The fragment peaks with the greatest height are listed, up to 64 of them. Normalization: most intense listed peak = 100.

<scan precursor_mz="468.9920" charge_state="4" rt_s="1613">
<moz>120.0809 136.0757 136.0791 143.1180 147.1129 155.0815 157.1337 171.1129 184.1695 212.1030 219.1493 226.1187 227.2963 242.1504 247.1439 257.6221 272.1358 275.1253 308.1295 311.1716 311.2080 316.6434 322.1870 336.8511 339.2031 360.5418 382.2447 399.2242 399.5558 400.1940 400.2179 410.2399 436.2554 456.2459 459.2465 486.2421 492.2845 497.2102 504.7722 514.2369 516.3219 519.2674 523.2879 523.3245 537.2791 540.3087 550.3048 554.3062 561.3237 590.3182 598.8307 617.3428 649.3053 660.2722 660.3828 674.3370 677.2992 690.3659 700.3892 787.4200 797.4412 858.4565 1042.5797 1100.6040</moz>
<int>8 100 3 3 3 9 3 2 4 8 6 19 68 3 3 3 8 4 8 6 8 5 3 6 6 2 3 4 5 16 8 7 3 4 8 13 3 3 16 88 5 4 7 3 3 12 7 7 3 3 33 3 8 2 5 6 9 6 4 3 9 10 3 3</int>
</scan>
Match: RDQNYPGAIAIHHPNVA
ID confidence: 0.99
Also possible: -
Chemical formula: C82H125N27O24
Precursor mass error: -0.1 ppm
Marked peaks: 400.2179 is y4, 537.2791 is y5, 674.3370 is y6, 787.4200 is y7, 858.4565 is y8, 1042.5797 is y10, 550.3048 is y11 2+, 598.8307 is y12 2+, 399.5558 is y12 3+, 272.1358 is b2, 400.1940 is b3, 514.2369 is b4, 257.6221 is b4 2+, 677.2992 is b5, 171.1129 is y2-H2O, 590.3182 is y12-NH3 2+, 497.2102 is b4-NH3, 660.2722 is b5-NH3, 486.2421 is a4, 649.3053 is a5, 155.0815 is int. PG, 212.1030 is int. PN, 226.1187 is int. PGA, 242.1504 is int. GAI, 275.1253 is int. HH, 311.1716 is int. PNV, 322.1870 is int. AIH, 339.2031 is int. PGAI, 410.2399 is int. PGAIA, 459.2465 is int. AIHH, 523.3245 is int. PGAIAI, 136.0757 is immonium Y

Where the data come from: The analysed material came from Homo sapiens. Cleavage enzyme: trypsin. Setup: Orbitrap Exploris 480, HCD.